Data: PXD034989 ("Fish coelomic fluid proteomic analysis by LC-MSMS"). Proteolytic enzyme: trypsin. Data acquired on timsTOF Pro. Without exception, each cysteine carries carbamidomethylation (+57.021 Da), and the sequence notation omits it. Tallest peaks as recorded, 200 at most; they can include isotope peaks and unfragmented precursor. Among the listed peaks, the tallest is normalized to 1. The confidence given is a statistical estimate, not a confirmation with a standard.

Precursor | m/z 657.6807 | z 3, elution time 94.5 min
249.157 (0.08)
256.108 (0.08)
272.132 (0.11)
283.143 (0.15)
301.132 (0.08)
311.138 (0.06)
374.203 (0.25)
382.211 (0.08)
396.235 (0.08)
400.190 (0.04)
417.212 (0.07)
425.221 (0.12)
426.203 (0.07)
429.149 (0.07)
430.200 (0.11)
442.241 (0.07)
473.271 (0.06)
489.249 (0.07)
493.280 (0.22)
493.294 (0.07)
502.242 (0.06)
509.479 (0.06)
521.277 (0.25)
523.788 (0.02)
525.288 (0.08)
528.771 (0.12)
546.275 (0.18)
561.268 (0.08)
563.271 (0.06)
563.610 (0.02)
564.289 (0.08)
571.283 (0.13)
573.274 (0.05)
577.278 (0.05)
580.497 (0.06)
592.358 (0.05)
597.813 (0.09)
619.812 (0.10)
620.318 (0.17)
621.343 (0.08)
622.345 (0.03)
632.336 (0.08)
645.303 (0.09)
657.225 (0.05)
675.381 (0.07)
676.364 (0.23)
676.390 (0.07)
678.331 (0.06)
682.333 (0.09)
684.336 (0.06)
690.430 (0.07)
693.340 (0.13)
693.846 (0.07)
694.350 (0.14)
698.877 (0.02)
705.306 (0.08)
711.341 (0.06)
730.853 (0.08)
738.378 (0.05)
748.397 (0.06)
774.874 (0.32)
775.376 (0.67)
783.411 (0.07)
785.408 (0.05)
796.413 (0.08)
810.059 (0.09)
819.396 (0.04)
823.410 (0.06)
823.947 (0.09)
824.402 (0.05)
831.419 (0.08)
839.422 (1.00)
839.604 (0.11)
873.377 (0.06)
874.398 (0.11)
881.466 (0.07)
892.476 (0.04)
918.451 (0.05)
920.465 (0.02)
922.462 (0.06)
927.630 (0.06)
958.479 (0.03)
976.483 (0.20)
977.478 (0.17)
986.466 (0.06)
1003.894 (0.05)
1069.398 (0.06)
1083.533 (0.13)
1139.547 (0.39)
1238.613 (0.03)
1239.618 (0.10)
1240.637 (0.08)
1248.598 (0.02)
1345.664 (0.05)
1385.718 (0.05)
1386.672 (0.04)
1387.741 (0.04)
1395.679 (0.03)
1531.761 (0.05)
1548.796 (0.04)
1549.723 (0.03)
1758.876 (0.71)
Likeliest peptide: VLPIYFVYHYLETTGR
How sure: confident, 99%
Close rivals: -
Modified residues: none
Mass error: -5.0 ppm
Explained intensity: 38%
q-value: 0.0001
Observed mass: 1970.020 Da
Order not shown by the fragments: V1-L2, E12-R16
Explained peaks: 417.212 y4-NH3; 521.277 int PIYF; 561.268 y9-H2O++; 563.271 y5; 577.278 int YHYL; 619.812 y10++; 676.364 y6; 684.336 y11-H2O++; 693.340 y11++; 693.846 y11++ iso1; 774.874 y12++; 783.411 int PIYFVY; 831.419 y13++; 839.422 y7; 958.479 y8-H2O; 976.483 y8; 977.478 y8 iso1; 1139.547 y9; 1238.613 y10; 1758.876 y14